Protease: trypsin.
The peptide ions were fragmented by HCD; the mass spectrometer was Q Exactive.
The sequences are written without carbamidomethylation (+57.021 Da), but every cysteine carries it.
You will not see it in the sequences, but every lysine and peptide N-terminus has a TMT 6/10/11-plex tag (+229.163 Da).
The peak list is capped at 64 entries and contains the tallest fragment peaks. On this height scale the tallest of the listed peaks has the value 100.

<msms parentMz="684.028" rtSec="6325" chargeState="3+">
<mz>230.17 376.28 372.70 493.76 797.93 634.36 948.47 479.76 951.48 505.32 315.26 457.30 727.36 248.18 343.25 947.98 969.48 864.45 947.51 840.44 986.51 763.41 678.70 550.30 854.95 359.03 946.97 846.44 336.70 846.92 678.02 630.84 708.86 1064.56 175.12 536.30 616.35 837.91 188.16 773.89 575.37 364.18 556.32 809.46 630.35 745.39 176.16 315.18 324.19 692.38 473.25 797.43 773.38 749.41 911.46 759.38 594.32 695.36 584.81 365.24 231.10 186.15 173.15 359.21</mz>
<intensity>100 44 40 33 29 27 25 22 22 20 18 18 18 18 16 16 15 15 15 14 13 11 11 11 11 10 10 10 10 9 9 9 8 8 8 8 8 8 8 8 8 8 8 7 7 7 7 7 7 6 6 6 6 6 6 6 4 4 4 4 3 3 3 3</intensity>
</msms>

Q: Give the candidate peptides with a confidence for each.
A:
  ENRDIEISTEEEK (0.99)

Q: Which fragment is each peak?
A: cleaved tag = 230.17 | internal-TE = 231.10 | b3^2+ = 315.18 | b1 = 359.21 | b4-17^2+ = 364.18 | b4^2+ = 372.70 | y1 = 376.28 | b2 = 473.25 | b6^2+ = 493.76 | y2 = 505.32 | b7^2+ = 550.30 | b8-18^2+ = 584.81 | y3-18 = 616.35 | y3 = 634.36 | parent-18^3+ = 678.02 | b10^2+ = 708.86 | b4-17 = 727.36 | y4-18 = 745.39 | y4 = 763.41 | b11^2+ = 773.38 | b11^2+ isotope = 773.89 | b12^2+ = 837.91 | b5-17 = 840.44 | y12^2+ = 846.44 | y5 = 864.45 | y6 = 951.48 | b6-17 = 969.48 | b6 = 986.51 | y7 = 1064.56

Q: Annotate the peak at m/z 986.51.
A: At m/z 986.51: b6, corresponding to the first 6 residues (ENRDIE), charge 1+.

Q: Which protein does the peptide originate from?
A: La-related protein 7 (LARP7, Q4G0J3), residues 330 to 342.